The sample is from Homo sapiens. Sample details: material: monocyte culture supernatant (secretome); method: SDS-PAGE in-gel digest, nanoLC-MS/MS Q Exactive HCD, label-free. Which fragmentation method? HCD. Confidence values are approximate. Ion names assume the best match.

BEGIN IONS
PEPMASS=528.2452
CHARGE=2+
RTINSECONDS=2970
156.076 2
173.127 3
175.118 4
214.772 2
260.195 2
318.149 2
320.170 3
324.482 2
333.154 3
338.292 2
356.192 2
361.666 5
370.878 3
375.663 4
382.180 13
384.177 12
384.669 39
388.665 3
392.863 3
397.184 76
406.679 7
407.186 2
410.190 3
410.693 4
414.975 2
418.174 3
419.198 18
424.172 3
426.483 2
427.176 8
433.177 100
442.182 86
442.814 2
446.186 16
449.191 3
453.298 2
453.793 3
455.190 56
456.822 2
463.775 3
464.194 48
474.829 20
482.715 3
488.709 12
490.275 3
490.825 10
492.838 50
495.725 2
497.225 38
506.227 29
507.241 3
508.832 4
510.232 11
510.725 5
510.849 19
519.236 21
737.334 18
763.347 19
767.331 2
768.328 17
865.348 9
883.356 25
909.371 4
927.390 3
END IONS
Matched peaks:
175.118 → y1
519.236 → precursor-NH3++
Leading candidate: (+43.01)-QDHRNWR via the M+1 peak 0.55
Observed mass: 1054.476 Da (M+1 peak)